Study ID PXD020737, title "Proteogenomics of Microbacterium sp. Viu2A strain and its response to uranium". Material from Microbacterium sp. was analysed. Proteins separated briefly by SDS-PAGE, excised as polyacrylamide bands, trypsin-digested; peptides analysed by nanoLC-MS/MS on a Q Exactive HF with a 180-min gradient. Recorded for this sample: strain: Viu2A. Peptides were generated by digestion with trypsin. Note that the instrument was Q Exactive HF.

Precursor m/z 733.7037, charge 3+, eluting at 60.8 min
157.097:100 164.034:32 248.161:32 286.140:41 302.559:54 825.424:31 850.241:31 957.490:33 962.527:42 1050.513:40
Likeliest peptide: VGEYTETDSVRPLGVYGQTK, probability 90%
Modified residues: none
Chemical formula: C96H151N25O34
Calculated mass: 2198.0855 Da
Explained intensity: 73%
Bond coverage: 6 of 19
Explained peaks: 248.161 = y2; 962.527 = y9; 825.424 = y15 2+; 957.490 = y17 2+; 1050.513 = y19 2+; 157.097 = b2; 286.140 = b3